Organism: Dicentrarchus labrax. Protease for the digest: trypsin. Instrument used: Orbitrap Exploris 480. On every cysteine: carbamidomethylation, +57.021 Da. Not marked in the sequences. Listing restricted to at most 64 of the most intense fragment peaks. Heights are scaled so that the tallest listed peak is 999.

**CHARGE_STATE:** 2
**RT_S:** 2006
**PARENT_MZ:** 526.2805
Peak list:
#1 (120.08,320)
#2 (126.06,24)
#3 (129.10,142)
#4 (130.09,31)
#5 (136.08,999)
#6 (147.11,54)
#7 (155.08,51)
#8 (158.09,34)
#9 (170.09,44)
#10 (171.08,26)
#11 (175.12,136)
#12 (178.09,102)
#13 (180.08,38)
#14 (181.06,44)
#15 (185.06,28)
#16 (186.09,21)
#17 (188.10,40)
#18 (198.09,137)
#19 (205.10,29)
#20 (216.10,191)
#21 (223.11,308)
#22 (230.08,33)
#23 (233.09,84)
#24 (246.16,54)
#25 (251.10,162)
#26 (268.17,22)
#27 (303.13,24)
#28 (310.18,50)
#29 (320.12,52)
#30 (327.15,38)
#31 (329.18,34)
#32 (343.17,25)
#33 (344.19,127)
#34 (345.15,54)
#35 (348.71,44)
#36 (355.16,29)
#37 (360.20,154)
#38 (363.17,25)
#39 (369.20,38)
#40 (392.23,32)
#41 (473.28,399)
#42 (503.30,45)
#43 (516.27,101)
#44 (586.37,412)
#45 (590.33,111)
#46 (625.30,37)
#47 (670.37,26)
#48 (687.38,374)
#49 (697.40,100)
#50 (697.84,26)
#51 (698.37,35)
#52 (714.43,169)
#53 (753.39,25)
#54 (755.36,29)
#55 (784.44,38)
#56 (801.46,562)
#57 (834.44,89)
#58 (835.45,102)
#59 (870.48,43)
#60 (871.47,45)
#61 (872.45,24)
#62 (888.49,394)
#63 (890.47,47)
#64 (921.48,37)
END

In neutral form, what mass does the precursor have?
1050.546 Da. Working: subtract the proton mass 1.00728 from the m/z, then multiply by 2.

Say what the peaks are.
imm Y (136.08), y1-NH3 (158.09), y1 (175.12), int. NA (186.09), a2 (223.11), b2-H2O (233.09), y2 (246.16), b2 (251.10), b3-H2O (320.12), int. SQL (329.18), y3 (360.20), y7-H2O^2 (392.23), y4 (473.28), y5 (586.37), y6-NH3 (697.40), y6 (714.43), y7-NH3 (784.44), y7 (801.46), y8-H2O (870.48), y8-NH3 (871.47), y8 (888.49)

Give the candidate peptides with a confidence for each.
YSSQLLNAR - near certain, 99%
Probable second peptide in the scan: QSFPSSLQR (2+), giving b2 (216.10), b3 (363.17), y4 (503.30), y5 (590.33), y6 (687.38), y7 (834.44), y8 (921.48)